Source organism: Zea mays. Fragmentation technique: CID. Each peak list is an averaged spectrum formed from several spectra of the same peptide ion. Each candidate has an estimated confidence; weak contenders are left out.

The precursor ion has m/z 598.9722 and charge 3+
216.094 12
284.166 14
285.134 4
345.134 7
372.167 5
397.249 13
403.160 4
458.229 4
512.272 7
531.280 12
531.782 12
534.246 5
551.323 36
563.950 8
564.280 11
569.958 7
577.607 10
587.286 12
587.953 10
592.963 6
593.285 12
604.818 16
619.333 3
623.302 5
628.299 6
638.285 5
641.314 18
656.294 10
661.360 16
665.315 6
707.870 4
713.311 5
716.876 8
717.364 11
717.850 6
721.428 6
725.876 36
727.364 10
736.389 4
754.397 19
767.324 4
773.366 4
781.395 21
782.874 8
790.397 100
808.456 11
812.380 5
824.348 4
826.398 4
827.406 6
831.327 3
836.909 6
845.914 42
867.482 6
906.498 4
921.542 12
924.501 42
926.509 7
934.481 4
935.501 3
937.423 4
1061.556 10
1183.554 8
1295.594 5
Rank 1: SQEEIFHGLIEDIHK
P(correct): 0.99
PTMs: none; Elemental formula: C80H123N21O26; Theoretical neutral mass: 1793.8948 Da; Explained intensity: 64%
Identified fragments:
  284.166 y2
  397.249 y3
  512.272 y4
  641.314 y5
  754.397 y6
  867.482 y7
  924.501 y8
  1061.556 y9
  531.280 y9(2+)
  604.818 y10(2+)
  661.360 y11(2+)
  725.876 y12(2+)
  790.397 y13(2+)
  569.958 y14(3+)
  216.094 b2
  345.134 b3
  623.302 y5-18
  736.389 y6-18
  906.498 y8-18
  716.876 y12-18(2+)
  717.364 y12-17(2+)
  781.395 y13-18(2+)
  845.914 y14-17(2+)
  592.963 parent-18(3+)
  593.285 parent-17(3+)
  285.134 FH internal
  372.167 EEI internal
  531.782 y9(2+) 13C